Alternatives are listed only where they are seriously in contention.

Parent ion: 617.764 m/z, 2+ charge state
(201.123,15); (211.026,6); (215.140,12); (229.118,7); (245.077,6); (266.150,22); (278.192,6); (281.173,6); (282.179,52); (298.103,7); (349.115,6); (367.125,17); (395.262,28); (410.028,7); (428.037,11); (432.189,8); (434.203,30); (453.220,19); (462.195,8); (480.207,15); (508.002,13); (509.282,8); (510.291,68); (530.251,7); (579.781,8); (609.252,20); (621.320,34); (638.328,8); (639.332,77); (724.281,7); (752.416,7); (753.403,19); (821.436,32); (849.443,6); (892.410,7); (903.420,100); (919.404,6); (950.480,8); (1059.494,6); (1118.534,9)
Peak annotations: 282.179 y2 +MK(+4) | 395.262 y3 +L | 510.291 y4 +D | 639.332 y5 +E | 752.416 y6 +L | 621.320 y5-18 | 821.436 y7-98 | 950.480 y8-98 | 298.103 b3-18 | 609.252 precursor-17^2 | 201.123 internal DL-28 | 229.118 internal DL | 245.077 internal ED
Leading candidate: EGES(ph)LEDLMK(+4)
Confidence: 0.99
PTMs: phosphorylation on S4 and a SILAC label on K10
Molecular formula: C47H76[2H]4N11O23PS
Theoretical neutral mass: 1233.5138 Da
Intensity explained: 49%
Bond coverage: 5 of 9
Protein's organism: Homo sapiens
Residues the ladder does not order: E1-S4, M9-K10

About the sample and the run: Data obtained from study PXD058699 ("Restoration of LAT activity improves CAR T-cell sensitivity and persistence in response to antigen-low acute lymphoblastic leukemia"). The analysed material came from Homo sapiens. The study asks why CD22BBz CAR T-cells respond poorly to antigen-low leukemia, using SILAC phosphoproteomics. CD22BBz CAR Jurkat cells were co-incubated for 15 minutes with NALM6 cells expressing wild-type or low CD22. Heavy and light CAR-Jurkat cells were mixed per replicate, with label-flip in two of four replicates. The proteins underwent trypsin digestion. Instrument for these spectra: Q Exactive HF-X. These are deconvoluted peaks, so an ion of higher charge, the precursor included, can appear at its 1+ m/z.